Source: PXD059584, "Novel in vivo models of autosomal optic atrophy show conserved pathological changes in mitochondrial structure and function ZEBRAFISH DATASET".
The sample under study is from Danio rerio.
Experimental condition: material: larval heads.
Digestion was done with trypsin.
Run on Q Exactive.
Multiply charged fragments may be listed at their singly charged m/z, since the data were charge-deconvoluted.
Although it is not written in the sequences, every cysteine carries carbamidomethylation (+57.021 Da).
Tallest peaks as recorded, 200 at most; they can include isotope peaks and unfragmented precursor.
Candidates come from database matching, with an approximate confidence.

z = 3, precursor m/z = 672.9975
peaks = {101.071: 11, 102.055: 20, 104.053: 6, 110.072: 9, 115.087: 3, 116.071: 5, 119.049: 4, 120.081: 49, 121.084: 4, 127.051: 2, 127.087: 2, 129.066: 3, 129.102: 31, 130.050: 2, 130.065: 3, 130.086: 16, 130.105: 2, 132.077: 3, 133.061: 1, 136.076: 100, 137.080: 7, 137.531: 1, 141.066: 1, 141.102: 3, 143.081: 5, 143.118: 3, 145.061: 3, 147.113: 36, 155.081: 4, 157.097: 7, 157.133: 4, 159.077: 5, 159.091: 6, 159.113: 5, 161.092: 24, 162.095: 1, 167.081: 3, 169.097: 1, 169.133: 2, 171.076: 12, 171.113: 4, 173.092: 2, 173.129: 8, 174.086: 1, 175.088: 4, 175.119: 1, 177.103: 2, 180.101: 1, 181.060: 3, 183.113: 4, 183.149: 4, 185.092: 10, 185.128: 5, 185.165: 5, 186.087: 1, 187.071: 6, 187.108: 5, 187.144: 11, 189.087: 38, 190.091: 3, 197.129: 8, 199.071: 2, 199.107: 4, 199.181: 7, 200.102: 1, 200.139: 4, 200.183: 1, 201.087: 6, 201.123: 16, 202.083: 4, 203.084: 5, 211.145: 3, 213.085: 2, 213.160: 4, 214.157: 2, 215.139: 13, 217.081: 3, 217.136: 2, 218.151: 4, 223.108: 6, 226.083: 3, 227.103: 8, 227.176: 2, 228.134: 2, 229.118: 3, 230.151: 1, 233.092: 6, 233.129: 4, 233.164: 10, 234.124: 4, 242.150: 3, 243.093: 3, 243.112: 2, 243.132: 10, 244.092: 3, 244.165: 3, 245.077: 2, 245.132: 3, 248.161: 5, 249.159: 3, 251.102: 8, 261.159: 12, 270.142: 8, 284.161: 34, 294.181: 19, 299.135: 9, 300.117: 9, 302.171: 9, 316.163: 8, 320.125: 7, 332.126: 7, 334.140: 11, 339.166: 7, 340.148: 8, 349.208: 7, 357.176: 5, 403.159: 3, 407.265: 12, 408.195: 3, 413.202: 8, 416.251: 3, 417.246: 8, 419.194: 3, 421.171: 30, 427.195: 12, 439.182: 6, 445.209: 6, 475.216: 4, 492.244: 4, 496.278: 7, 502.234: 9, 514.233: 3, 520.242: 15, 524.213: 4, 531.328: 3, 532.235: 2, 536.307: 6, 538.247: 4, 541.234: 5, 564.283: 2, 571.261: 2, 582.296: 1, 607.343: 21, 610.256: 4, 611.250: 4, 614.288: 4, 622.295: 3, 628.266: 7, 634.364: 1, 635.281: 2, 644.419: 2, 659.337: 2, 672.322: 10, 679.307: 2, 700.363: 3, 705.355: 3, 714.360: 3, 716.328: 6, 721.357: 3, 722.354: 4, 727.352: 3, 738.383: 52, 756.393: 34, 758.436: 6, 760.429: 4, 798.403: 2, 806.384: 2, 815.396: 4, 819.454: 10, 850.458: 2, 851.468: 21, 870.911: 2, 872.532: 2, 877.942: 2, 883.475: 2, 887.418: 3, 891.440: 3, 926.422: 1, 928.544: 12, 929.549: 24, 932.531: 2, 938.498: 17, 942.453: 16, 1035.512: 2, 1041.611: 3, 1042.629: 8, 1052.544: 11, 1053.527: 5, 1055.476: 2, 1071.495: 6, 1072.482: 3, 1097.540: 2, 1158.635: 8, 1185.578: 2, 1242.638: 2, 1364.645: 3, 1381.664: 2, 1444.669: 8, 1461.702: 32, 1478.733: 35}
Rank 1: TSEAMLTVLEGEPYFTTK [probable, 90%]
Mods: none
Elemental formula: C90H141N19O31S
Theoretical neutral mass: 2015.9762 Da
Matched intensity: 35%
Bond coverage: 9 of 17
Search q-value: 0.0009
Species: Danio rerio
Measured neutral mass: 2015.971 Da
Assignments:
147.11: y1
248.16: y2
349.21: y3
496.28: y4
659.34: y5
756.39: y6
942.45: y8
1071.50: y9
189.09: b2
129.10: y1-H2O
130.09: y1-NH3
230.15: y2-H2O
116.07: y2-NH3++
738.38: y6-H2O
171.08: b2-H2O
300.12: b3-H2O
716.33: b7-H2O
815.40: b8-H2O
161.09: a2
332.13: int EAM
445.21: int EAML
102.06: Imm-E
104.05: Imm-M
120.08: Imm-F
136.08: Imm-Y
121.08: Imm-F 13C
137.08: Imm-Y 13C
162.10: a2 13C
190.09: b2 13C
Probably mixed in: TSYSVPSNQNSIMAELFK, 3+, precursor 672.66. Ions: y2 294.18, y3 407.27, b4 439.18, y4 536.31, b5 538.25, y5 607.34, y7 851.47, y8 938.50, y9 1052.54, y13 1478.73